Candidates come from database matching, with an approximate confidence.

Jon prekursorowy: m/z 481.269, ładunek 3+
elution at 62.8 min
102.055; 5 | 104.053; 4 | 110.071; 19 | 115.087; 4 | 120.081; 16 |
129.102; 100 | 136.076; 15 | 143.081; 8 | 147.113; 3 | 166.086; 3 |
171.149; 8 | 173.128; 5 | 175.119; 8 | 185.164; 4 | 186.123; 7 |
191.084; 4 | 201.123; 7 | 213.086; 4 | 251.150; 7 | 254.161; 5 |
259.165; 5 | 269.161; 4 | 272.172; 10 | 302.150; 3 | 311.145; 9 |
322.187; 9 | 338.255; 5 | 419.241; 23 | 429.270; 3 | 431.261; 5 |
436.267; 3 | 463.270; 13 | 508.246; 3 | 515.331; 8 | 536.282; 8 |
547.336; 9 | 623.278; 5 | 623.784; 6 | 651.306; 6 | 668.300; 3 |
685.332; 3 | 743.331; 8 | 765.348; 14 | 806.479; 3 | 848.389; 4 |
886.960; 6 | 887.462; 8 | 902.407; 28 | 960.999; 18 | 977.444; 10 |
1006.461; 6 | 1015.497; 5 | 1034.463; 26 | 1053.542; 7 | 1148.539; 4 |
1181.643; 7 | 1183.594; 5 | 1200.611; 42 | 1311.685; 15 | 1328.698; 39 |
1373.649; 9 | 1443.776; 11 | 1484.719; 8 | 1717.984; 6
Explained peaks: 166.086: y1 +F | 322.187: y2 +R | 536.282: y4 +VD | 651.306: y5 +D | 765.348: y6 +N | 902.407: y7 +H | 1015.497: y8 +I | 508.246: y8(2+) | 1200.611: y10 +GK | 1328.698: y11 +K | 1183.594: y10-NH3 | 1311.685: y11-NH3 | 436.267: int GKIH | 110.071: immonium H | 120.081: immonium F
Peptide: IKGKIHNDVDRF, almost certain
Modifications: none; Chemical formula: C64H104N20O18; Theoretical neutral mass: 1440.7837 Da; Intensity explained: 32%; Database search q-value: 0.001; Organism: Mus musculus; Measured neutral mass: 1440.785 Da; Order taken from the database: G3-K4, V9-D10

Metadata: The sample comes from Mus musculus. Keep in mind that nobody digested this sample with a protease before measuring it. The experiment used Q Exactive as its mass spectrometer.